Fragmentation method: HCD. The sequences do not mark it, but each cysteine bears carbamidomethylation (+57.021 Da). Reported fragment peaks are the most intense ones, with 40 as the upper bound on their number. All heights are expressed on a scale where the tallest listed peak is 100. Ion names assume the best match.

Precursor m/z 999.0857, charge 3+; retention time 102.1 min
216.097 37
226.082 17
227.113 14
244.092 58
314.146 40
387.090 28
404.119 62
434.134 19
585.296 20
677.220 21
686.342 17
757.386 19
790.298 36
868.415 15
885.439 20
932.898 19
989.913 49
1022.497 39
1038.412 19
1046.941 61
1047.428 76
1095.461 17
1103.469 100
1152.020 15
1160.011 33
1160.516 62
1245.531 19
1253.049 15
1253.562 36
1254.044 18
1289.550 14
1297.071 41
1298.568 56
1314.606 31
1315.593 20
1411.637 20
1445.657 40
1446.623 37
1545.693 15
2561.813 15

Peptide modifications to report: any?
No.

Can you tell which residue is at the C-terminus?
Histidine, written H.

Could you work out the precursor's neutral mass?
With 1.00728 as the proton mass, (m/z − 1.00728) × 3 = 2994.235 Da.

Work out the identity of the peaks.
227.113 → y2 +AH
314.146 → y3 +S
585.296 → y6 +GTL
686.342 → y7 +T
757.386 → y8 +A
885.439 → y9 +Q
1022.497 → y10 +H
1314.606 → y12 +EY
1445.657 → y13 +M
932.898 → y16²⁺ +CCV
989.913 → y17²⁺ +N
1046.941 → y18²⁺ +N
1103.469 → y19²⁺ +L
1160.011 → y20²⁺ +I
1253.049 → y22²⁺ +GE
244.092 → b2 +NE
404.119 → b3 +C
677.220 → b6 +SGE
790.298 → b7 +I
868.415 → y9-NH3
1038.412 → y18-NH3²⁺
226.082 → b2-H2O
387.090 → b3-NH3
216.097 → a2
434.134 → int. ECSG
1160.516 → y20²⁺ 13C
1253.562 → y22²⁺ 13C

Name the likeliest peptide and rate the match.
NECSGEILNNCCVMEYHQATGTLSAH [confident, 99%]

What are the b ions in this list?
b2, b3, b6 and b7.